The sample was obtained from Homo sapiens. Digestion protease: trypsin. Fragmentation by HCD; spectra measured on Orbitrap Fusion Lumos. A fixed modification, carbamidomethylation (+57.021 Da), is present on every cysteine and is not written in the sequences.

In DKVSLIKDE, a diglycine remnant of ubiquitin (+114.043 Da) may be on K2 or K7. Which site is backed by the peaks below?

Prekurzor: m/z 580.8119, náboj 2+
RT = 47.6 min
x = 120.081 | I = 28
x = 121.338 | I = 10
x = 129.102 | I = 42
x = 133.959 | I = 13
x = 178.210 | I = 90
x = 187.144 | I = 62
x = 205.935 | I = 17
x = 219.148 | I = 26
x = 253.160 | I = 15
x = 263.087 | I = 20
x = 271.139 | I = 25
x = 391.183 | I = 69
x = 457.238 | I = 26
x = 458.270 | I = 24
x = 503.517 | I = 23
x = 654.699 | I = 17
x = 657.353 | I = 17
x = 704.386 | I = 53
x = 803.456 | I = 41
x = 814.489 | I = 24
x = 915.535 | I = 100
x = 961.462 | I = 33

So it is K2: DK[+114.0429]VSLIKDE. y3+ at 391.183, y6+ at 704.386 and y7+ at 803.456: consistent with K2, not with K7.

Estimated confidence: almost certain, 99%
Assignments: 391.18: y3+, 704.39: y6+, 803.46: y7+, 457.24: b3+, 263.09: y2+, 657.35: b5+